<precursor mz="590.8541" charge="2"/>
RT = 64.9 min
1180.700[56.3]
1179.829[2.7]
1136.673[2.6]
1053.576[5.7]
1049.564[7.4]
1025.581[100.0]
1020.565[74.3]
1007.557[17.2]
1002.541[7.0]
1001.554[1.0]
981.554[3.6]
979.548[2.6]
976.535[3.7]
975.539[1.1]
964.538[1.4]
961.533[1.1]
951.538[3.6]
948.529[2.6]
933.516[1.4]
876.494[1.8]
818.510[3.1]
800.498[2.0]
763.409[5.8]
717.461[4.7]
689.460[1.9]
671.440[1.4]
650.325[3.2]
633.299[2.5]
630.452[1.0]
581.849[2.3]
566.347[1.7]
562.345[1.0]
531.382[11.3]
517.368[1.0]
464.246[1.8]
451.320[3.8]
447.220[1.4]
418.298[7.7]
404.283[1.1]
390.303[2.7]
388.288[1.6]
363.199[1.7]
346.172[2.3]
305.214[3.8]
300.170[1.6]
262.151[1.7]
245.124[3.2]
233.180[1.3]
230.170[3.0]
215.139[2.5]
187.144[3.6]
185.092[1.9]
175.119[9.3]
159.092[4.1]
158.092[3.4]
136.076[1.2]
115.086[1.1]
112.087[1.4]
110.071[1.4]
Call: [TMTpro]-LLWTTSR
Estimated probability: 0.99
PTMs: a TMTpro tag on the N-terminus; Elemental formula: C48[13C]7H90N12[15N]2O14; Precursor mass error: -0.0 ppm; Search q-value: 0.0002; Residues whose order the peaks leave open: none
Ions assigned: imm R-NH3 (112.09); y1-NH3 (158.09); imm W (159.09); y1 (175.12); y2-NH3 (245.12); y2 (262.15); whole tag (305.21); y3-NH3 (346.17); y3 (363.20); a1 (390.30); b1 (418.30); y4-NH3 (447.22); y4 (464.25); b2 (531.38); precursor-H2O 2+ (581.85); y5-NH3 (633.30); y5 (650.33); a3 (689.46); b3 (717.46); y6 (763.41); b4-H2O (800.50); b4 (818.51); precursor (1180.70)

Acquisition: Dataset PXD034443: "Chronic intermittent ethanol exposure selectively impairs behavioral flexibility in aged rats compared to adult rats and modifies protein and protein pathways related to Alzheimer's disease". Sample origin: Rattus norvegicus. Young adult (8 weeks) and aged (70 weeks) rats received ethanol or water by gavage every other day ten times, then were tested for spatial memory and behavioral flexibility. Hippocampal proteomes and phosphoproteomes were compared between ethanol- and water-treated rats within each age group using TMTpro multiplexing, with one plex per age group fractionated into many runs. Sample conditions: material: hippocampus; time: young adult (8 weeks old at start); tmt mix: ethanol gavage and water gavage rats; fraction: 22. The proteins had been digested by trypsin. For these measurements the instrument was Q Exactive HF.